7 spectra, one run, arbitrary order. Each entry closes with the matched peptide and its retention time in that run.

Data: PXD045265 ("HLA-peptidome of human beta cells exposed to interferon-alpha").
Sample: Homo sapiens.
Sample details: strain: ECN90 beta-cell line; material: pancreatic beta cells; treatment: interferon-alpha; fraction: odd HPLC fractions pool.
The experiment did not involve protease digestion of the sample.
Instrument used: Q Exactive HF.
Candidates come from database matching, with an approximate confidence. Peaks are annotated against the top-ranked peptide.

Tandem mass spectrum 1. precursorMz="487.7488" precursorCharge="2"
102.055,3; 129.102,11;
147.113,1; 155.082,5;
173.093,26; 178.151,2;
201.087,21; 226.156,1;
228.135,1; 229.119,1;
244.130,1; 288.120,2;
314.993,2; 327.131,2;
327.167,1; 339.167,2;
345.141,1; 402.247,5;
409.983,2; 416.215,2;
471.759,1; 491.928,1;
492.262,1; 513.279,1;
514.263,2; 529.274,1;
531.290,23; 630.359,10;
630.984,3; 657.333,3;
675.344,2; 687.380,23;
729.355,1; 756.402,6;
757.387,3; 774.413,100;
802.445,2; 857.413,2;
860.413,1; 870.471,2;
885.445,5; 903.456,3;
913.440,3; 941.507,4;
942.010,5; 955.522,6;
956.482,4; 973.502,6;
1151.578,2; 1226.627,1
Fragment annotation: y3 = 402.247, y4 = 531.290, y5 = 630.359, y6 = 687.380, y7 = 774.413, y8 = 903.456, b2 = 201.087, b3 = 288.120, b4 = 345.141, b7 = 729.355, b8 = 857.413, y2-H2O = 228.135, y2-NH3 = 229.119, y4-H2O = 513.279, y4-NH3 = 514.263, y7-H2O = 756.402, y7-NH3 = 757.387, y8-H2O = 885.445, b4-H2O = 327.131, a2 = 173.093, int SGV = 244.130, E immonium = 102.055
Putative peptide: AESGVERQV
Conf.: high, 99%
tR = 29.1 min

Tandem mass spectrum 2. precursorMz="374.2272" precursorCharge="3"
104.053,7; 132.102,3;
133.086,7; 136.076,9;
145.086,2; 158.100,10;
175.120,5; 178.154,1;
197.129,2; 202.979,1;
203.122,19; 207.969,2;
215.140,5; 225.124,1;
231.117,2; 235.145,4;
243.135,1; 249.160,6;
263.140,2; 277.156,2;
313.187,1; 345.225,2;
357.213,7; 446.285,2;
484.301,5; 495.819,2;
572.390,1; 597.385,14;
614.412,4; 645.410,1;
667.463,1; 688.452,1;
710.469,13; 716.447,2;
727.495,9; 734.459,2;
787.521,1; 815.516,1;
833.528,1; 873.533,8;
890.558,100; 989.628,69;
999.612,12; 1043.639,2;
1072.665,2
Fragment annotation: y1 = 175.120, y3 = 345.225, y5 = 614.412, y6 = 727.495, y7 = 890.558, y8 = 989.628, b2 = 231.117, y4-NH3 = 484.301, y5-NH3 = 597.385, y6-NH3 = 710.469, y7-NH3 = 873.533, a2 = 203.122, int VY-CO = 235.145, int YL-CO = 249.160, int VY = 263.140, int YL = 277.156, M immonium = 104.053, Y immonium = 136.076
Putative peptide: MVYLIRVAR
Conf.: high, 99%
tR = 50.0 min

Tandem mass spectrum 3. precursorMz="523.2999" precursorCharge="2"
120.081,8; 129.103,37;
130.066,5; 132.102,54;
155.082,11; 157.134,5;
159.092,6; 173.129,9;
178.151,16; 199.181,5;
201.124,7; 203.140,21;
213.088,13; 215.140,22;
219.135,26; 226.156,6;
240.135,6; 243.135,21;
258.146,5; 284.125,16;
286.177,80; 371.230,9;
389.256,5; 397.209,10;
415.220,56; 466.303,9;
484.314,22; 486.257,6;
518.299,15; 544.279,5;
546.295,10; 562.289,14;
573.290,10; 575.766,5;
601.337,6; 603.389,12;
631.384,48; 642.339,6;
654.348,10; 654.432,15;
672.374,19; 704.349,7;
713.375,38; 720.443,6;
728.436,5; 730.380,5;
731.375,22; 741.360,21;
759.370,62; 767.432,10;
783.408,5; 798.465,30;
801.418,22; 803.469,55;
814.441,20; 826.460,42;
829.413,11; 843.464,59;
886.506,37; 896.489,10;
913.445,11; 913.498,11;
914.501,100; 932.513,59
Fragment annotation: y1 = 132.102, y2 = 203.140, y4 = 415.220, y5 = 562.289, y7 = 803.469, y8 = 932.513, b2 = 243.135, b3 = 371.230, b4 = 484.314, b5 = 631.384, b6 = 728.436, b7 = 843.464, b8 = 914.501, y4-H2O = 397.209, y5-H2O = 544.279, b4-H2O = 466.303, b8-H2O = 896.489, a2 = 215.140, a5 = 603.389, a8 = 886.506, int PD = 213.088, int EK-H2O = 240.135, int EK = 258.146, int PDA = 284.125, int KLF = 389.256, int EKLF = 518.299, F immonium = 120.081
Putative peptide: IEKLFPDAI
Conf.: high, 99%
tR = 68.9 min

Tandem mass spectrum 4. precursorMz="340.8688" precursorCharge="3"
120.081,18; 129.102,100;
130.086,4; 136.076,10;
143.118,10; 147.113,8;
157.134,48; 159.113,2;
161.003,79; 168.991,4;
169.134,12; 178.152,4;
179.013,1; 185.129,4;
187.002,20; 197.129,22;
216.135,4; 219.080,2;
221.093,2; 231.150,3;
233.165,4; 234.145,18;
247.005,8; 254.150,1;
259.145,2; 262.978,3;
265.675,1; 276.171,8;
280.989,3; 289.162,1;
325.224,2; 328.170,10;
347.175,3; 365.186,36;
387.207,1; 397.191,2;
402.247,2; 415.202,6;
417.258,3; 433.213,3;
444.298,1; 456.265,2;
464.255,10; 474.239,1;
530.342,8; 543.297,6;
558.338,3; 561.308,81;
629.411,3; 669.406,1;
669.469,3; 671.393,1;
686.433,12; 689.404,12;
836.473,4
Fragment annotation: y1 = 147.113, y2 = 234.145, y3 = 365.186, y4 = 464.255, y5 = 561.308, y6 = 689.404, y7 = 836.473, b2 = 185.129, y1-H2O = 129.102, y1-NH3 = 130.086, y2-H2O = 216.135, y3-H2O = 347.175, y5-H2O = 543.297, y6-H2O = 671.393, a2 = 157.134, int PV-CO = 169.134, int PV = 197.129, int MS = 219.080, int FK = 276.171, int KPV = 325.224, int PVM = 328.170, int PVMS = 415.202, int KPVM = 456.265, F immonium = 120.081
Putative peptide: AIFKPVMSK
Conf.: high, 99%
tR = 38.8 min

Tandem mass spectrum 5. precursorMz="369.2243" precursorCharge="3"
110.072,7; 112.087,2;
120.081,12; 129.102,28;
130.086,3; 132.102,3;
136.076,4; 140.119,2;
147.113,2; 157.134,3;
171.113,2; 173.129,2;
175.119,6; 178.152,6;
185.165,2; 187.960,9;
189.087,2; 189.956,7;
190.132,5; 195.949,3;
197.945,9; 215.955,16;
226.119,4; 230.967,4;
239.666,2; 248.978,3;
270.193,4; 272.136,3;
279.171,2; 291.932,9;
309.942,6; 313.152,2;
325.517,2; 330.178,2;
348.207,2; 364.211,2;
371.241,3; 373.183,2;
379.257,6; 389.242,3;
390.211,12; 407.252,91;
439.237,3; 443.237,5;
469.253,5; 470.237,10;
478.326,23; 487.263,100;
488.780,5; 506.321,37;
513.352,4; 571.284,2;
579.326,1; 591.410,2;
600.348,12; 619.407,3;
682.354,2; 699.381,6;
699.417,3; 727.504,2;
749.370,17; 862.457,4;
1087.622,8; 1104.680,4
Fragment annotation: y1 = 175.119, y3 = 390.211, y4 = 487.263, y5 = 600.348, y6 = 699.417, b2 = 270.193, b3 = 407.252, b4 = 506.321, b5 = 619.407, y2-NH3 = 272.136, y3-NH3 = 373.183, y4-H2O = 469.253, y4-NH3 = 470.237, b3-H2O = 389.242, a3 = 379.257, a4 = 478.326, a5 = 591.410, int PTN = 313.152, H immonium = 110.072, R-NH3 immonium = 112.087
Putative peptide: RIHVLPTNR
Conf.: high, 99%
tR = 30.9 min

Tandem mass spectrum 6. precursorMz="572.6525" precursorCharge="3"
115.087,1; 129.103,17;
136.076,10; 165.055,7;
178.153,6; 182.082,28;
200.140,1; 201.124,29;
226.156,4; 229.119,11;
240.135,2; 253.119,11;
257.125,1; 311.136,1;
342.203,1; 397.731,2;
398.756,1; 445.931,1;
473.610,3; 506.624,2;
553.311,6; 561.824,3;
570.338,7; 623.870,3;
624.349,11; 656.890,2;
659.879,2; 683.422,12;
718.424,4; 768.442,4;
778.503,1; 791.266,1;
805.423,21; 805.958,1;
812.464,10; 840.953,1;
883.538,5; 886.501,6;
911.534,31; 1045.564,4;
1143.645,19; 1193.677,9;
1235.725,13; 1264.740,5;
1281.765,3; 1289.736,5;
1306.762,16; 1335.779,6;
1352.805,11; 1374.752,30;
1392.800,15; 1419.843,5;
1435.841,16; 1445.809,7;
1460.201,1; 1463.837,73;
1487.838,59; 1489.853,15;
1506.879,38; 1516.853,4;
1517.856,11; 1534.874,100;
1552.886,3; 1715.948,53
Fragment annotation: y1 = 182.082, y2 = 253.119, y7 = 805.423, y12 = 1374.752, y13 = 1487.838, b2 = 229.119, b3 = 342.203, b6 = 683.422, b7 = 812.464, b8 = 911.534, b11 = 1264.740, b12 = 1392.800, b13 = 1463.837, b14 = 1534.874, b7-H2O++ = 397.731, b11-H2O++ = 623.870, b14-H2O = 1516.853, b14-NH3 = 1517.856, a2 = 201.124, a8 = 883.538, a13 = 1435.841, a14 = 1506.879, precursor = 1715.948, int PK = 226.156, int QQ = 257.125, int PKQQA = 553.311, int PKQQAA = 624.349, Y immonium = 136.076
Putative peptide: DLIGRKEVPKQQAAY
Conf.: high, 99%
tR = 39.1 min

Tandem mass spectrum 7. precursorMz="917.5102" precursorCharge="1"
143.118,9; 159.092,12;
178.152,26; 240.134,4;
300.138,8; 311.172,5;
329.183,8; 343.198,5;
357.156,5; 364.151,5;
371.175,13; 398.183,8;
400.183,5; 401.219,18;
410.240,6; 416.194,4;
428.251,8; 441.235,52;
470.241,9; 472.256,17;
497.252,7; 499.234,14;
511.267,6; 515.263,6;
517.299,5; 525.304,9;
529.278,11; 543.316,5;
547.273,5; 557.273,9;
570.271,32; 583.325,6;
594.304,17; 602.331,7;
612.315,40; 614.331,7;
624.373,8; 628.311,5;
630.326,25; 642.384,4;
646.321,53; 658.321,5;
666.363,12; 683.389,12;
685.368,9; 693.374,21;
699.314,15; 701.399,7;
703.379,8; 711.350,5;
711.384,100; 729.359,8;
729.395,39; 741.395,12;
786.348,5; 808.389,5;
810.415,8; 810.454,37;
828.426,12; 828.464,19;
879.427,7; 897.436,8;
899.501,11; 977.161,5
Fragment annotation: y6 = 517.299, y7 = 703.379, b3 = 401.219, b4 = 472.256, b5 = 529.278, b6 = 630.326, b7 = 729.395, b8 = 828.464, y5-H2O = 428.251, y7-H2O = 685.368, b5-H2O = 511.267, b6-H2O = 612.315, b7-H2O = 711.384, b8-H2O = 810.454, a6 = 602.331, a7 = 701.399, precursor-H2O = 899.501, int AGTV = 329.183, int WAGT = 416.194, W immonium = 159.092
Putative peptide: TLWAGTVVA
Conf.: high, 99%
tR = 75.6 min